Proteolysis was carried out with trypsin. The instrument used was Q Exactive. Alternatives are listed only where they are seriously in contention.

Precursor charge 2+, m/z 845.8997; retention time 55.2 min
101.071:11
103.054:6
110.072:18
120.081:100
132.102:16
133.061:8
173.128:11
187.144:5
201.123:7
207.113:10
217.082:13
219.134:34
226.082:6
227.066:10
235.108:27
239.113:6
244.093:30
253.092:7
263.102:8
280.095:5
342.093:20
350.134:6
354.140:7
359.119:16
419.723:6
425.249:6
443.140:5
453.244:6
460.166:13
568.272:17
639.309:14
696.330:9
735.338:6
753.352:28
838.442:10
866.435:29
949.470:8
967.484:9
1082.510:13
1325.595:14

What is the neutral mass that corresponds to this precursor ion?
In daltons, 1689.785, from (m/z − 1.00728) × 2.

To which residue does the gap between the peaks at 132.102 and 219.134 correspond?
Difference 87.032, in line with serine (S) (residue mass 87.032).

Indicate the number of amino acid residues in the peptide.
Number of residues: 16.

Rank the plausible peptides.
LTTHDAGGLTDQDFSL (confident, 99%)

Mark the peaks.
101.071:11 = Q immonium
103.054:6 = ?
110.072:18 = H immonium
120.081:100 = F immonium
132.102:16 = y1
133.061:8 = ?
173.128:11 = ?
187.144:5 = a2
201.123:7 = y2-H2O
207.113:10 = int(FS-CO)
217.082:13 = int(TD)
219.134:34 = y2
226.082:6 = ?
227.066:10 = ?
235.108:27 = int(FS)
239.113:6 = int(TH)
244.093:30 = int(DQ)
253.092:7 = int(HD)
263.102:8 = int(DF)
280.095:5 = ?
342.093:20 = ?
350.134:6 = int(DFS)
354.140:7 = int(THD)
359.119:16 = int(DQD)
419.723:6 = ?
425.249:6 = a4
443.140:5 = ?
453.244:6 = b4
460.166:13 = int(TDQD)
568.272:17 = b5
639.309:14 = b6
696.330:9 = b7
735.338:6 = b8-H2O
753.352:28 = b8
838.442:10 = a9
866.435:29 = b9
949.470:8 = b10-H2O
967.484:9 = b10
1082.510:13 = b11
1325.595:14 = b13